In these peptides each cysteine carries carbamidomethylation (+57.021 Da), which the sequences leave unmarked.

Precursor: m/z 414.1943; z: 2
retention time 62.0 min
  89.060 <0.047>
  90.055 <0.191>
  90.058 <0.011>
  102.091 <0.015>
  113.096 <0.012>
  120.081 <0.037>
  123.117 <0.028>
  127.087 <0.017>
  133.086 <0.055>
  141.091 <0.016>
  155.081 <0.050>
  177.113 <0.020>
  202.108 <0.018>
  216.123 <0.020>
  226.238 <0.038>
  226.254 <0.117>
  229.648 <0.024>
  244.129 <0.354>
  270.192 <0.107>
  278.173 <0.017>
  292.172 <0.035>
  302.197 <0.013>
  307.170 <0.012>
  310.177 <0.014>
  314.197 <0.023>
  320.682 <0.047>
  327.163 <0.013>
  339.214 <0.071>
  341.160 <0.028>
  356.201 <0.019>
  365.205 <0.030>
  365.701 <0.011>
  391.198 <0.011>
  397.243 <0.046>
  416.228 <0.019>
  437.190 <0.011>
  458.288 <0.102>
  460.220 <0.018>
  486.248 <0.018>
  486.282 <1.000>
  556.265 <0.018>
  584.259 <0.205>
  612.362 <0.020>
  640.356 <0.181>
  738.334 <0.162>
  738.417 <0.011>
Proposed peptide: RLS[+79.9663]FPGA
Conf.: 99%
Other possibilities: none
Modifications: phosphorylation on S3
Chemical formula: C34H55N10O12P
Share of listed intensity explained: 77%
Backbone bonds with an ion: 5 of 6
Observed mass: 826.374 Da
Residues whose order the peaks leave open: R1-L2
Annotation:
y1: 90.055
F immonium: 120.081
int PG-CO: 127.087
int PG: 155.081
y3: 244.129
b2: 270.192
b5-H3PO4²⁺: 292.172
b6-H3PO4²⁺: 320.682
b3-H3PO4: 339.214
b5²⁺: 341.160
p-H3PO4²⁺: 365.205
y4: 391.198
b3: 437.190
y5-H3PO4: 460.220
b4-H3PO4: 486.282
a4: 556.265
b4: 584.259
b6-H3PO4: 640.356
b6: 738.334

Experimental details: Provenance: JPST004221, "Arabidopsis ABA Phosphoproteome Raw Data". The sample originates from Arabidopsis thaliana. Conditions of this sample: strain: Col-0; genotype: wild type; material: root; treatment: abscisic acid (ABA); dose: 50 µM; time: 0 min; extract: phosphopeptide enrichment (HAMMOC). Digestion of the proteins employed trypsin. Instrument: Q Exactive, HCD.